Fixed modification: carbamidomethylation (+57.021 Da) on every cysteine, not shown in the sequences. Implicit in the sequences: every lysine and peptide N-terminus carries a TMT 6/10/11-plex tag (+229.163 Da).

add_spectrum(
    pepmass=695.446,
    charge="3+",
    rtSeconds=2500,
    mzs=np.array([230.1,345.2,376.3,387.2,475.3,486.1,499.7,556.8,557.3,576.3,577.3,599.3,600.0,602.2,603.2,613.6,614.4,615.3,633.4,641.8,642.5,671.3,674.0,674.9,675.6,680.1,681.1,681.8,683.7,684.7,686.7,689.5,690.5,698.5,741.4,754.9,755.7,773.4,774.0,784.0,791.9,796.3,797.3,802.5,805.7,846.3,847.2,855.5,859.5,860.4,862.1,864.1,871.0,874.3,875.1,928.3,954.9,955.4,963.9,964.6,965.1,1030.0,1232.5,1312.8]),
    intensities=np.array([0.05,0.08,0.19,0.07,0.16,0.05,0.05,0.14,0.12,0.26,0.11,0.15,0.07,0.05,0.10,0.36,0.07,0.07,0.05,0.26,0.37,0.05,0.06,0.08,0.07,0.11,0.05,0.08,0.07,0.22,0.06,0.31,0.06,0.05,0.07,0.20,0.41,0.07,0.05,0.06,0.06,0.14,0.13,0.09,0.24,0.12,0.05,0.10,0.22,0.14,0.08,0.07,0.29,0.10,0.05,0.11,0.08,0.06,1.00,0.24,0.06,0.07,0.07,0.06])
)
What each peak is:
376.3 y1 +K
475.3 y2 +V
576.3 y3 +T
689.5 y4 +L
802.5 y5 +L
859.5 y6 +G
871.0 y13++
345.2 b1 +D
773.4 b3 +AK
387.2 b3++
499.7 b5++ +PQ
556.8 b7++ +GG
613.6 b8++ +I
641.8 b9++ +G
698.5 b10++ +L
754.9 b11++ +L
805.7 b12++ +T
855.5 b13++ +V
846.3 b13-H2O++
599.3 y10-NH3++ or y10-H2O++
577.3 y3 13C
690.5 y4 13C
860.4 y6 13C
Leading candidate: DAKPQGGIGLLTVK - 0.99
Modified residues: only the fixed ones
Elemental formula: C86[13C]12H169N20[15N]3O25
Share of listed intensity explained: 43%
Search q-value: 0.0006
Taxon: Escherichia coli

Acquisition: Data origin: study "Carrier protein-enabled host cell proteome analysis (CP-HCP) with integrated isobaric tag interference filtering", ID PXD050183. The sample under study is from Escherichia coli. Conditions of this sample: strain: DH5-alpha; material: cell lysate digest; medium: LB broth. Proteolytic enzyme: trypsin. The instrument in this experiment was Orbitrap Fusion; ions were fragmented by CID. Expect fragment mass errors of up to 0.5 m/z.